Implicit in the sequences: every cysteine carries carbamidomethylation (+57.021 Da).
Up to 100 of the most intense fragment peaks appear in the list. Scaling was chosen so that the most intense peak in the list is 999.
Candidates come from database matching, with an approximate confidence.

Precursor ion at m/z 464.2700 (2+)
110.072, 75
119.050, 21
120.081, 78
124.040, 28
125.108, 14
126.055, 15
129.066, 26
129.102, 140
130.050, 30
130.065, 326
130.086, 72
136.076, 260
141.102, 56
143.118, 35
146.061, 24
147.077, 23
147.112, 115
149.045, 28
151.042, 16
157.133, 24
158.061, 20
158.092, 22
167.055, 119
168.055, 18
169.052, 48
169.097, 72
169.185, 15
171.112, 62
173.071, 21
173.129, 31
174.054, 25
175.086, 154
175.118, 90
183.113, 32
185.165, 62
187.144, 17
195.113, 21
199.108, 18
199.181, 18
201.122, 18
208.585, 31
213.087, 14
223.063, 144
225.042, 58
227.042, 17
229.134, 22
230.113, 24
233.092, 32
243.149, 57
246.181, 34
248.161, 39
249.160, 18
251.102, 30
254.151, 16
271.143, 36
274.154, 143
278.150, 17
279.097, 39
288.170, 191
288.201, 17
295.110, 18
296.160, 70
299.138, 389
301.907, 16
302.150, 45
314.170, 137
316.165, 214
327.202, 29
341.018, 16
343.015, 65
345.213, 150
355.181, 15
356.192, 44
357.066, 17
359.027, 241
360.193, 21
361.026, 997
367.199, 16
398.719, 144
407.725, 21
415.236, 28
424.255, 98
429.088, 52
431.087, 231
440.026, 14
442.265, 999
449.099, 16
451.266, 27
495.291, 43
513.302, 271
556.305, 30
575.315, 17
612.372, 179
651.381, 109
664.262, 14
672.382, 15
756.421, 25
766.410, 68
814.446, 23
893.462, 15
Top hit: LW[+15.9949]VAPPTK
Conf.: strong
Next best: none
Monoisotopic mass: 926.5226 Da
Share of listed intensity explained: 35%
Bonds covered: 7 of 7
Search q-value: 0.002
Precursor neutral mass: 926.525 Da
Residues whose order the peaks leave open: none
Matched peaks: 129.102 (y1-H2O) | 130.086 (y1-NH3) | 147.112 (y1) | 248.161 (y2) | 278.150 (internal PPT-H2O) | 288.170 (a2) | 296.160 (internal PPT) | 316.165 (b2) | 327.202 (y3-H2O) | 345.213 (y3) | 367.199 (internal APPT) | 398.719 (y7-H2O^2) | 407.725 (y7^2) | 415.236 (b3) | 424.255 (y4-H2O) | 442.265 (y4) | 495.291 (y5-H2O) | 513.302 (y5) | 612.372 (y6) | 814.446 (y7)

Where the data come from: Enzyme used for proteolysis: trypsin. Fragmentation by HCD; spectra measured on Q Exactive.